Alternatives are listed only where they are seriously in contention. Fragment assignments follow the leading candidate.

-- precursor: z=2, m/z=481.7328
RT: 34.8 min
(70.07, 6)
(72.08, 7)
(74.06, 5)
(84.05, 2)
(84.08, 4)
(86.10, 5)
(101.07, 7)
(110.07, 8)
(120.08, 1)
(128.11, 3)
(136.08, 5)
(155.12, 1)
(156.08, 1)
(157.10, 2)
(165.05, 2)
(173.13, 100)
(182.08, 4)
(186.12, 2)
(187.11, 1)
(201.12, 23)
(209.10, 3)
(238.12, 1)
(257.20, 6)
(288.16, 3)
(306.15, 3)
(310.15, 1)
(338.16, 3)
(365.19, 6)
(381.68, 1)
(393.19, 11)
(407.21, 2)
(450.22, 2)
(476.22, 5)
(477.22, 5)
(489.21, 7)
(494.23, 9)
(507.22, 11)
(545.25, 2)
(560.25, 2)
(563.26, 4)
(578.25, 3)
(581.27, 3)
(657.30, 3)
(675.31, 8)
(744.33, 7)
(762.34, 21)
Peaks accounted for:
70.07,imm. P
72.08,imm. V
74.06,a1
110.07,imm. H
136.08,imm. Y
173.13,a2
182.08,y1
187.11,internal-VS
201.12,b2
209.10,internal-AH
288.16,b3
306.15,internal-PAH
310.15,internal-AHT
338.16,y6(2+)
381.68,y7(2+)
393.19,internal-SPAH
407.21,internal-PAHT
489.21,y4-H2O
494.23,internal-PAHTS
507.22,y4
560.25,y5-H2O
578.25,y5
657.30,y6-H2O
675.31,y6
744.33,y7-H2O
762.34,y7
Candidate peptides: {"TVSPAHTSY": "99%"}
PTMs: none
Calculated monoisotopic mass: 961.4505 Da
Intensity explained: 80%
Backbone bonds with an ion: 5 of 8
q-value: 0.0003
Stretches of unproven order: T1-V2, H6-S8

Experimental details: The sample was prepared from Homo sapiens. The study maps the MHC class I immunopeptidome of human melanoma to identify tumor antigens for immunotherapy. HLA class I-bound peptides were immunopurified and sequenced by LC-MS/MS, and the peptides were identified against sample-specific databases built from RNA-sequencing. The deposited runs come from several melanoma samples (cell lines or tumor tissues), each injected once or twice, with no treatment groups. Experimental condition: extract: MHC class I immunoprecipitated peptides. These peptides were analyzed without prior protease digestion. Spectra from orbitrap.